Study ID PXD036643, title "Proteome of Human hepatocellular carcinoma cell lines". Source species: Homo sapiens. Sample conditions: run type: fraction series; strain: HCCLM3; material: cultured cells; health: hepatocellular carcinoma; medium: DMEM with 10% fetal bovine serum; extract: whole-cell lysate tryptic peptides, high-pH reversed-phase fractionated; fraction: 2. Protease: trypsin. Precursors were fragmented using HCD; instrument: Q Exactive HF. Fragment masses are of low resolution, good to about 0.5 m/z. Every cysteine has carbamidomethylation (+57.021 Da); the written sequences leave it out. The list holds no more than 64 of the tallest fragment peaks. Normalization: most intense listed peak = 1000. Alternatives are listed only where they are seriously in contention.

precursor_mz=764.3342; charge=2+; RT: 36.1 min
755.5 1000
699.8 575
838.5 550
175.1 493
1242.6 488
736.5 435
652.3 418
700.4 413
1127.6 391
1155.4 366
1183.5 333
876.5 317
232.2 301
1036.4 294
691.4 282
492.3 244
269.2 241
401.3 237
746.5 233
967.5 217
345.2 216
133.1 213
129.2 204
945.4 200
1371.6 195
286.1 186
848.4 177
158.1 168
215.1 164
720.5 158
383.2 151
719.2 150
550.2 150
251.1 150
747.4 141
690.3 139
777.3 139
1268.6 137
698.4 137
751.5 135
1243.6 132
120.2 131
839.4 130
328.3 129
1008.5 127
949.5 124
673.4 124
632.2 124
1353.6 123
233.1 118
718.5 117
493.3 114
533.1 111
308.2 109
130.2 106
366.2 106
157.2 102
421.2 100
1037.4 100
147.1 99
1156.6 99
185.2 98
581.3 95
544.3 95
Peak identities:
- y1+ +R, 175.1
- y2+ +G, 232.2
- y3+ +I, 345.2
- y4+ +F, 492.3
- y5+ +C, 652.3
- y6+ +V, 751.5
- y7+ +S, 838.5
- y8+ +E, 967.5
- y9+ +C, 1127.6
- y10+ +D, 1242.6
- y11++ +R, 699.8
- b2+ +ER, 286.1
- b3+ +D, 401.3
- b5+ +CE, 690.3
- b6+ +S, 777.3
- b7+ +V, 876.5
- b8+ +C, 1036.4
- b9+ +F, 1183.5
- b11+ +IG, 1353.6
- y1-H2O+, 157.2
- y1-NH3+, 158.1
- y2-NH3+, 215.1
- y3-NH3+, 328.3
- b2-NH3+, 269.2
- b3-H2O+, 383.2
- b4-NH3+, 544.3
- b5-NH3+, 673.4
- a7+, 848.4
- a8+, 1008.5
- a10+, 1268.6
- precursor-H2O++, 755.5
- immonium F, 120.2
- y7+ isotope, 839.4
- b8+ isotope, 1037.4
- y10+ isotope, 1243.6
Proposed peptides:
1. ERDCESVCFIGR: 99%
Mods: only the fixed ones | Theoretical neutral mass: 1526.6606 Da | Mass error: -4.4 ppm | Backbone bonds with an ion: 11 of 11 | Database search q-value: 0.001 | Order taken from the database: none